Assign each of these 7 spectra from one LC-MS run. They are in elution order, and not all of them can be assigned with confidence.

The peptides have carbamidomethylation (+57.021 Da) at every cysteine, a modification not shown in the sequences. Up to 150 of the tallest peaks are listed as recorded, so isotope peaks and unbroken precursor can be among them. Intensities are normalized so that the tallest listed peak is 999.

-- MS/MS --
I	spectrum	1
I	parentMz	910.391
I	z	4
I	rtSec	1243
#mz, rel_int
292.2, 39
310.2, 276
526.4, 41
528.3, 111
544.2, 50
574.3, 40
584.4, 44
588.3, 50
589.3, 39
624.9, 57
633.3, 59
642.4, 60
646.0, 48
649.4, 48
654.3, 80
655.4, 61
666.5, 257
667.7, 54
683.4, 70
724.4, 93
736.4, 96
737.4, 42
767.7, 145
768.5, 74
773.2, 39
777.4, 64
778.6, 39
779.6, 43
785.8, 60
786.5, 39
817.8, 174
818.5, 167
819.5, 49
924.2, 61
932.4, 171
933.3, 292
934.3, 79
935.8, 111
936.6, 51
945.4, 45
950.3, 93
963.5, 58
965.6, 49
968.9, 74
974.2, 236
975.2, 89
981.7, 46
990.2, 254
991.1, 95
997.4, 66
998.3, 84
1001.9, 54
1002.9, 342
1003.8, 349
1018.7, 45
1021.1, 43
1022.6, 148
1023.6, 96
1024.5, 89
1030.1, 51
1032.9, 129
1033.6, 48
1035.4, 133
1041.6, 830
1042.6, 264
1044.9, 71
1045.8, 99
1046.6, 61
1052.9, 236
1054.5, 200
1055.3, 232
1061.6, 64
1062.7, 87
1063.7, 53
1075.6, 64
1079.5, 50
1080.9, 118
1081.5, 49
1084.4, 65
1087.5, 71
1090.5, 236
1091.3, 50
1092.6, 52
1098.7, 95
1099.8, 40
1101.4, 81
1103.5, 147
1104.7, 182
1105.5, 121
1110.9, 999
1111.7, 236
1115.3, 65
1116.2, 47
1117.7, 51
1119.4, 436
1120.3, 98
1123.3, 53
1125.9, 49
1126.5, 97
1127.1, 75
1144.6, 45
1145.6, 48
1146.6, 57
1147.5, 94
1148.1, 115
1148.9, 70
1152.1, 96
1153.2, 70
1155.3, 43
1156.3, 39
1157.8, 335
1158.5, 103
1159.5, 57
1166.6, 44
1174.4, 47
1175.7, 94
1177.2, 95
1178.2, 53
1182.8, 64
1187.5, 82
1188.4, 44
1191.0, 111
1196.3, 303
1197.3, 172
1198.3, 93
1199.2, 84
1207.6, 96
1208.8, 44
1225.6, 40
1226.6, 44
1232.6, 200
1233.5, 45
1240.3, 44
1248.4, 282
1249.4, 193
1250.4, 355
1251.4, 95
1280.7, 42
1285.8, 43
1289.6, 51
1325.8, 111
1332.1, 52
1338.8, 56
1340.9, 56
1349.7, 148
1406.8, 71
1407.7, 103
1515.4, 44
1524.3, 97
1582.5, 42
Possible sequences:
1. APDSFDSDDEFPGEEDNDTSDGVIVARPITDYK and a sodium ion in place of a proton (+21.982 Da), position not fixed by the fragments	90%
Precursor neutral mass: 3637.535 Da
Identified fragments: 310.2 y(2), 526.4 y(4), 633.3 b(6), 666.5 y(12)++, 736.4 y(6), 737.4 y(6) isotope, 767.7 y(14)++, 932.4 y(17)++ or b(9)-H2O, 950.3 b(9), 963.5 y(8), 990.2 y(18)++, 1002.9 b(18)++ or y(27)+++, 1054.5 y(19)++, 1062.7 y(9), 1063.7 y(9) isotope, 1101.4 b(10), 1119.4 y(20)++ or y(30)+++, 1147.5 y(21)++, 1157.8 y(31)+++, 1175.7 y(10), 1196.3 y(22)++, 1232.6 b(23)++, 1248.4 b(11), 1249.4 b(11) isotope

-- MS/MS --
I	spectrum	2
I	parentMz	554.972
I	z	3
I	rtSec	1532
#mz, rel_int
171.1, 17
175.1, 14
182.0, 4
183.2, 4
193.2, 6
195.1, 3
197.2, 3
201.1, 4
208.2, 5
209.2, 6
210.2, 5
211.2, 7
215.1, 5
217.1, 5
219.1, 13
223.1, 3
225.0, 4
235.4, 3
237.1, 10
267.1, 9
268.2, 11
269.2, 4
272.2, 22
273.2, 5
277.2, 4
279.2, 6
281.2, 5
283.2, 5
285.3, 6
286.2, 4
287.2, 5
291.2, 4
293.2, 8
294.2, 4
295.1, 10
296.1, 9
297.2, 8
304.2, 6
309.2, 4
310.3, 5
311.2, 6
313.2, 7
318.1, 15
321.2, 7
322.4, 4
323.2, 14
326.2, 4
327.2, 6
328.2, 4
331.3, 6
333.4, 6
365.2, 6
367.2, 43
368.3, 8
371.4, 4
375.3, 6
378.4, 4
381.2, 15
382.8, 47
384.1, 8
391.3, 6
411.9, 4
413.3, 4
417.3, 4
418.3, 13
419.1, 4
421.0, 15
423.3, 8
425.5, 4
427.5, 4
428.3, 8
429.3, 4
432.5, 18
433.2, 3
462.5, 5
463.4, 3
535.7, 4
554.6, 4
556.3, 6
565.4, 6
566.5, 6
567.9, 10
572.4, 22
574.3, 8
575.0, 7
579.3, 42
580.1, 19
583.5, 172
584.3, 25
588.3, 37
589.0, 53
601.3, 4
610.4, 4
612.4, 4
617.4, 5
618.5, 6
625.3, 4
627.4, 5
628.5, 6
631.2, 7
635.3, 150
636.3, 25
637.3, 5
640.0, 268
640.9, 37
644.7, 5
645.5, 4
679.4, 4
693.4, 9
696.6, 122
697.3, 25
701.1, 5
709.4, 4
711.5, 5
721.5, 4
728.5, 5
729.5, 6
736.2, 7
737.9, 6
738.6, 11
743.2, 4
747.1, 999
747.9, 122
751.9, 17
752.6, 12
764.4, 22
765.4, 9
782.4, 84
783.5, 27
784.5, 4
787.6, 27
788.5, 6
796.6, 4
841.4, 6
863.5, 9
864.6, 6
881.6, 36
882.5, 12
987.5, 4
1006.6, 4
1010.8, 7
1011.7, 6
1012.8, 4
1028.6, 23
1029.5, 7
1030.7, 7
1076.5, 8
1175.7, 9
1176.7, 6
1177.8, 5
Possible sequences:
1. AVTLIFHVFFPSER	99%
Precursor neutral mass: 1661.894 Da
Identified fragments: 272.2 b(3), 367.2 b(4)-H2O, 368.3 b(4)-H2O isotope, 579.3 b(10)-H2O++, 583.5 y(9)++, 588.3 b(10)++, 635.3 y(5), 636.3 y(5) isotope, 640.0 y(10)++, 696.6 y(11)++, 747.1 y(12)++, 782.4 y(6), 783.5 y(6) isotope, 787.6 y(13)-H2O++, 1028.6 b(9), 1029.5 b(9) isotope

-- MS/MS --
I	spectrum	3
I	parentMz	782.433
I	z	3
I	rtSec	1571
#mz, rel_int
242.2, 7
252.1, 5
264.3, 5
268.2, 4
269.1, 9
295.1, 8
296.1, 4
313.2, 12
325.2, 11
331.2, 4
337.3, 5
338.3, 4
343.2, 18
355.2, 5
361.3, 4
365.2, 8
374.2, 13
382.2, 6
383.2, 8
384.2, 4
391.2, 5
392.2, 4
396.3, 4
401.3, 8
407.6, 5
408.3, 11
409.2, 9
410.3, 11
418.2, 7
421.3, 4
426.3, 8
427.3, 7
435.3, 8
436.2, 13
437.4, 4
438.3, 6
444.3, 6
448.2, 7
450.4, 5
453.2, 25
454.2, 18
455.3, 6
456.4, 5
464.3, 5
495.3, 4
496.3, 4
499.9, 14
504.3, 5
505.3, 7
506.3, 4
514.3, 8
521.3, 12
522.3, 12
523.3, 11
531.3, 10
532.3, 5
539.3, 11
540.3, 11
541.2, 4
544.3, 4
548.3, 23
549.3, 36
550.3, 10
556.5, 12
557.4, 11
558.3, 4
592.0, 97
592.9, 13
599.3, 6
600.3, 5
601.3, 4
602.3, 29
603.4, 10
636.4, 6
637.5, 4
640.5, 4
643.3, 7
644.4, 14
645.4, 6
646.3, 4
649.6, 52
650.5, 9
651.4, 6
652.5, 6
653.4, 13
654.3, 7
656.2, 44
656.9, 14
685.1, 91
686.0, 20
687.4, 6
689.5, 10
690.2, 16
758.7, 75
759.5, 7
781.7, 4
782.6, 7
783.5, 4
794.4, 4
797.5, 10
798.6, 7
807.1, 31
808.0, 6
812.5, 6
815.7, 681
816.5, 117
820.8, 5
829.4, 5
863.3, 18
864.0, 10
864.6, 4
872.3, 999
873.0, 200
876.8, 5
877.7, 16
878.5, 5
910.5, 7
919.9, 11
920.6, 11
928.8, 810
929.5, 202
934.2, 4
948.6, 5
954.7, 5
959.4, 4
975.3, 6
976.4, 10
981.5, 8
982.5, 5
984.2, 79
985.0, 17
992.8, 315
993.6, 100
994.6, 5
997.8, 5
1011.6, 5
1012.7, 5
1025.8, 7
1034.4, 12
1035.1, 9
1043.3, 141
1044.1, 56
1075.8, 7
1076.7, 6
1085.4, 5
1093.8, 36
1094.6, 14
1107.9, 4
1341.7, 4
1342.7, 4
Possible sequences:
1. GTTTQLLNFADAIALGSRLPER isolated at M+1	85%
Precursor neutral mass: 2344.277 Da (M+1 peak)
Identified fragments: 592.0 y(11)++, 602.3 b(6), 603.4 b(6) isotope, 649.6 y(12)++, 656.2 y(18)-H2O+++, 685.1 y(13)++, 758.7 y(14)++, 815.7 y(15)++, 872.3 y(16)++, 928.8 y(17)++, 992.8 y(18)++, 1043.3 y(19)++

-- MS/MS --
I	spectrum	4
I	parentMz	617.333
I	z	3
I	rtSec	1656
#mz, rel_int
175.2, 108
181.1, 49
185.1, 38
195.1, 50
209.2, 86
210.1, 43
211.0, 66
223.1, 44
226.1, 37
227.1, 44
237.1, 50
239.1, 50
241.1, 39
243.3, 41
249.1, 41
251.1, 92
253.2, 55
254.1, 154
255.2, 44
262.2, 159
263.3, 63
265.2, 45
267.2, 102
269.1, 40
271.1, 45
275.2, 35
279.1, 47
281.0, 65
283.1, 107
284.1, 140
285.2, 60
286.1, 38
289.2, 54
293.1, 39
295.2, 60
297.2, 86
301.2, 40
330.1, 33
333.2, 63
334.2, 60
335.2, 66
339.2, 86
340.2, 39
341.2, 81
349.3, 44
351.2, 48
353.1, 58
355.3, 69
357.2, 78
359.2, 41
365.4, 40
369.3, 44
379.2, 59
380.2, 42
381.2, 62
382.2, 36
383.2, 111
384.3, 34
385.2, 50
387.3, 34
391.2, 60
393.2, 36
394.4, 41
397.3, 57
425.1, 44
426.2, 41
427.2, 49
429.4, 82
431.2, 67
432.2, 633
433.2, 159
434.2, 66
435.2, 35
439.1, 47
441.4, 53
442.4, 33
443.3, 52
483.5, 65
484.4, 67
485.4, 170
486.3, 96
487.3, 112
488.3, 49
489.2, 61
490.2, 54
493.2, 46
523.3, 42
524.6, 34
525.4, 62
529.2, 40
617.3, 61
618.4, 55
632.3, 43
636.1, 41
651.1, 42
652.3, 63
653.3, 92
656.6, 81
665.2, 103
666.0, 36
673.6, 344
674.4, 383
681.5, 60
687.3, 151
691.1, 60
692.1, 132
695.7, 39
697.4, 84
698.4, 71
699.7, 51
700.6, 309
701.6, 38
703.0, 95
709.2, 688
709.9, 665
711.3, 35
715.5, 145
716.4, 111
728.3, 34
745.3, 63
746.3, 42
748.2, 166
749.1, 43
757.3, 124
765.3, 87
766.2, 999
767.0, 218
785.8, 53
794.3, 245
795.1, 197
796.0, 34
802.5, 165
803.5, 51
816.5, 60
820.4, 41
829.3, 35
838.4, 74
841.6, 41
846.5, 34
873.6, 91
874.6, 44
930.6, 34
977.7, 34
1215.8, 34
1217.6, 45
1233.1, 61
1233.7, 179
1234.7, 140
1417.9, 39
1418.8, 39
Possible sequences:
1. GTTTQLLNFADAIALGSR isolated at M+1	90%
2. GTTTQLLN[+0.9840]FADAIALGSR	5%
Either deamidation, or the instrument picked a heavier isotope.
Precursor neutral mass: 1848.977 Da (M+1 peak)
Identified fragments for the first candidate: 175.2 y(1), 262.2 y(2), 432.2 y(4), 433.2 y(4) isotope, 485.4 y(5)-H2O, 489.2 b(5), 665.2 b(13)-H2O++, 673.6 b(13)++, 687.3 y(7), 697.4 b(7)-H2O, 700.6 b(14)-H2O++, 709.2 b(14)++, 715.5 b(7), 766.2 b(15)++, 794.3 b(16)++, 802.5 y(8), 803.5 y(8) isotope, 873.6 y(9), 874.6 y(9) isotope, 1233.7 b(12), 1234.7 b(12) isotope

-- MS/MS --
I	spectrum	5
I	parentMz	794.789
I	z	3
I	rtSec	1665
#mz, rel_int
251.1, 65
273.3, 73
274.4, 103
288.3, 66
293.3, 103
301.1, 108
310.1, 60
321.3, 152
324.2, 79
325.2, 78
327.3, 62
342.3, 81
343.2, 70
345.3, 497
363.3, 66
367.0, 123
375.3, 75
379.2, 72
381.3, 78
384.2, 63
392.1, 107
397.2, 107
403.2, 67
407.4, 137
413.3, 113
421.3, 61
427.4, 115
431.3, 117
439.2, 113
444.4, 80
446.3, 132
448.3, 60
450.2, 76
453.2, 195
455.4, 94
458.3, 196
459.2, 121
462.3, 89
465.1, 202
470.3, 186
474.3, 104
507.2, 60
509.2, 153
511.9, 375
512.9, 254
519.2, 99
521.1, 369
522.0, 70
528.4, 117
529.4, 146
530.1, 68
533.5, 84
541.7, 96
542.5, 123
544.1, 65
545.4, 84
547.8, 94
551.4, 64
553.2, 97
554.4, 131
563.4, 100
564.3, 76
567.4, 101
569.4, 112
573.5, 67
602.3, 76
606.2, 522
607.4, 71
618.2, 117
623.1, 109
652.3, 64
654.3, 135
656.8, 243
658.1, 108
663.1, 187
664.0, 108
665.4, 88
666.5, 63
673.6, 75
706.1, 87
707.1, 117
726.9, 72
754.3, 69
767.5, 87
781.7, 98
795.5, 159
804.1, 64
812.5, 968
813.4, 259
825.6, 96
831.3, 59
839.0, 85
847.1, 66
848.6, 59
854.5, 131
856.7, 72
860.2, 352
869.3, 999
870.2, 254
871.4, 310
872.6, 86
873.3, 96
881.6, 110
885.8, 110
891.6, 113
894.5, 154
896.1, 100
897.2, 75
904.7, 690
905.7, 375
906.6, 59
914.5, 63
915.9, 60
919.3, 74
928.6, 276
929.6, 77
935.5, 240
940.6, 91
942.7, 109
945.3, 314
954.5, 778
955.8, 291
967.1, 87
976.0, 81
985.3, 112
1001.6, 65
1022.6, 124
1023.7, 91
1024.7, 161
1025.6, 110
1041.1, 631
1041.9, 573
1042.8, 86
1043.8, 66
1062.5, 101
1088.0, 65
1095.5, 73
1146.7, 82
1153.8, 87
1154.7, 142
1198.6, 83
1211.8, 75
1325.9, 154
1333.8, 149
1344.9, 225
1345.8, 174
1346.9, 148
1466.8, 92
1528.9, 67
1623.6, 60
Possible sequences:
1. IVIEALQSSVIGDLNAIAVRMVA	75%
Precursor neutral mass: 2381.345 Da
Identified fragments: 288.3 y(5)++, 455.4 b(4), 458.3 y(4)-H2O, 606.2 b(12)++, 767.5 b(7), 812.5 b(16)++ or y(8)-H2O, 854.5 b(8), 860.2 b(17)-H2O++, 869.3 b(17)++, 872.6 y(17)++, 904.7 b(18)++, 945.3 b(19)-H2O++, 954.5 b(19)++, 1022.6 b(10)-H2O, 1023.7 b(10)-H2O isotope, 1153.8 b(11), 1528.9 y(15)

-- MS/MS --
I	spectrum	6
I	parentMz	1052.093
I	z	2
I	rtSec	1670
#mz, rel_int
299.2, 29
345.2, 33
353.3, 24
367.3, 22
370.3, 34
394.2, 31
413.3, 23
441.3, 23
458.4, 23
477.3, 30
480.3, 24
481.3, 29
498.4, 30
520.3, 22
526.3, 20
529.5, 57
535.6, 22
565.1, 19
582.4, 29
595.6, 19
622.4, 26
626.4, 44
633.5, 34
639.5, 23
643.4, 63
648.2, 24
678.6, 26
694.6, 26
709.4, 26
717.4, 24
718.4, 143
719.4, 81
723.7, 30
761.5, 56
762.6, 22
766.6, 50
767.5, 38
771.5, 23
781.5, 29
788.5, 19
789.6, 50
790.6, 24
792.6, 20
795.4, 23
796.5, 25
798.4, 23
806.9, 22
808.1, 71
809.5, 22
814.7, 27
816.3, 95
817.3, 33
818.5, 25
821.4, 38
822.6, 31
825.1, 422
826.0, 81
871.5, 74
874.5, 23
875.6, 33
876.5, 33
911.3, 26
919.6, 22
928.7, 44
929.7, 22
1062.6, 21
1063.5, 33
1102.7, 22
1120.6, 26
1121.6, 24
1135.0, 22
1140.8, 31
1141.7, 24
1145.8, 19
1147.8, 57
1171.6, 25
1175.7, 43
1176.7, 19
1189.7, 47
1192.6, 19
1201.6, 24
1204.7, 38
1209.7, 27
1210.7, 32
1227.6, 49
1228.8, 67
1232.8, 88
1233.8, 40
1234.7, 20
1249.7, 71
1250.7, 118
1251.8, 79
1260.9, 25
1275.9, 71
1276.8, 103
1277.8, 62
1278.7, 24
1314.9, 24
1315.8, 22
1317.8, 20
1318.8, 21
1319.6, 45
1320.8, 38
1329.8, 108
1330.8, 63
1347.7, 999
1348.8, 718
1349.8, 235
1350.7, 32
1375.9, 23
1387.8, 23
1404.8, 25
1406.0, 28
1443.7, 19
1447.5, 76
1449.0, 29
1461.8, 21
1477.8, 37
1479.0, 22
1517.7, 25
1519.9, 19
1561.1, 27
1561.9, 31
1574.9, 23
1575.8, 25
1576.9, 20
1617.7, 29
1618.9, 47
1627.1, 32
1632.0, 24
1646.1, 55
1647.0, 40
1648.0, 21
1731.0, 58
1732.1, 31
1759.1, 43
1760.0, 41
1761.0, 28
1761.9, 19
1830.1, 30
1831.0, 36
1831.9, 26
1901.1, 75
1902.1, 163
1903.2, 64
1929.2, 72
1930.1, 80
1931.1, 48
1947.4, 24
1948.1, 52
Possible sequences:
1. IVIEALQSSVIGDLNAIAVR with a sodium ion in place of a proton (+21.982 Da); the site is not settled	90%
Precursor neutral mass: 2102.171 Da
Identified fragments: 345.2 y(3), 441.3 y(4)-NH3, 458.4 y(4), 477.3 b(4), 520.3 a(5), 529.5 y(5), 626.4 y(6)-NH3, 761.5 a(7), 771.5 b(7)-H2O, 871.5 y(8), 876.5 b(8), 928.7 y(9), 929.7 y(9) isotope, 1062.6 b(10), 1140.8 y(11), 1141.7 y(11) isotope, 1175.7 b(11), 1176.7 b(11) isotope, 1204.7 a(12), 1209.7 y(12)-H2O, 1210.7 y(12)-NH3, 1232.8 b(12), 1233.8 b(12) isotope, 1329.8 b(13)-H2O, 1347.7 b(13), 1348.8 b(13) isotope, 1443.7 b(14)-NH3, 1574.9 b(15), 1575.8 b(15) isotope, 1731.0 a(17), 1830.1 b(18), 1831.0 b(18) isotope, 1901.1 a(19), 1929.2 b(19), 1930.1 b(19) isotope

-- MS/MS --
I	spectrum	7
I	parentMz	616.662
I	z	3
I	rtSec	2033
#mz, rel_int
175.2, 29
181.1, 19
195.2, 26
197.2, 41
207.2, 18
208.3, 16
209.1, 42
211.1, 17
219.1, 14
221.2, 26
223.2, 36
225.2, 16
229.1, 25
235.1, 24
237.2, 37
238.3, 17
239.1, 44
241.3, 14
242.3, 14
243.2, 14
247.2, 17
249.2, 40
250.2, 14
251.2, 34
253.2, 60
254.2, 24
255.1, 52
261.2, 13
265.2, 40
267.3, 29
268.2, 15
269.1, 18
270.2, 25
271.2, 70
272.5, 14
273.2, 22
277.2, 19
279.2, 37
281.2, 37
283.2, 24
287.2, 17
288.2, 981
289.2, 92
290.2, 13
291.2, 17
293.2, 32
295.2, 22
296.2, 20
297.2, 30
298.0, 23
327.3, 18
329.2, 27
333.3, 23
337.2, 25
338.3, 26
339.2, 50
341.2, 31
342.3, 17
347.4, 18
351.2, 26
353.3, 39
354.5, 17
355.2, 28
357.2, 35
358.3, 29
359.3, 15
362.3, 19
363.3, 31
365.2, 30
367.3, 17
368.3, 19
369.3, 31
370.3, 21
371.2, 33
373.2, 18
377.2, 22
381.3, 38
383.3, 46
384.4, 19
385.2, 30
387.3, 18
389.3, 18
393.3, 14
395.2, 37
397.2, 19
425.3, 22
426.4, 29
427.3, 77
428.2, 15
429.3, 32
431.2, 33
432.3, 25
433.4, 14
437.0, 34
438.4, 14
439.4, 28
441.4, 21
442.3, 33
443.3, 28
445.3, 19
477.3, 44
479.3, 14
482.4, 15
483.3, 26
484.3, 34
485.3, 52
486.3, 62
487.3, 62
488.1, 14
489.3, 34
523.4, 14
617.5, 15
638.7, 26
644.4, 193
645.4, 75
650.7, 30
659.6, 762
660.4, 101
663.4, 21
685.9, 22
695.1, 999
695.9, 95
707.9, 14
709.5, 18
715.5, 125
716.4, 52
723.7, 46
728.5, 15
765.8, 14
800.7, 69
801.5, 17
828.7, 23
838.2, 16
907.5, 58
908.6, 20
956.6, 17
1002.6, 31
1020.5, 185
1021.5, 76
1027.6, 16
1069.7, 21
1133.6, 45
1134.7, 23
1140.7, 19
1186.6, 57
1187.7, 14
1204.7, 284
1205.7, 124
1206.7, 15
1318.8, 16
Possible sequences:
1. TFLDSVDELLAIAGDLR	99%
Precursor neutral mass: 1846.964 Da
Identified fragments: 175.2 y(1), 249.2 b(2), 270.2 y(2)-H2O, 271.2 y(2)-NH3, 288.2 y(2), 385.2 y(3)-H2O, 442.3 y(4)-H2O, 477.3 b(4), 644.4 y(6), 659.6 b(12)++, 663.4 b(6), 695.1 b(13)++, 715.5 y(7), 716.4 y(7) isotope, 907.5 b(8), 908.6 b(8) isotope, 1002.6 b(9)-H2O, 1020.5 b(9), 1021.5 b(9) isotope, 1133.6 b(10), 1134.7 b(10) isotope, 1186.6 b(11)-H2O, 1187.7 b(11)-H2O isotope, 1204.7 b(11), 1205.7 b(11) isotope

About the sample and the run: The sample was prepared from Arabidopsis thaliana. The study asks how the exocyst subunit Exo70B2 in Arabidopsis is regulated during immune signalling, including its phosphorylation by the kinase MPK3 and its link to autophagy. Mass spectrometry mapped phosphorylation sites on Exo70B2 from in vitro kinase assays and from GFP-Exo70B2 immunoprecipitated from plants. Gel bands in-gel trypsin digested, STAGE-tip desalted; nanoLC C18 reverse phase; Orbitrap Velos Pro (kinase assays) or Q Exactive Plus (immunoprecipitates); Top20/Top10 DDA with inclusion lists targeting S/T-P phosphopeptides. The enzyme used for digestion was trypsin. Instrument used: Q Exactive Plus. Fragmentation used: CID. Fragment masses are of low resolution, good to about 0.5 m/z.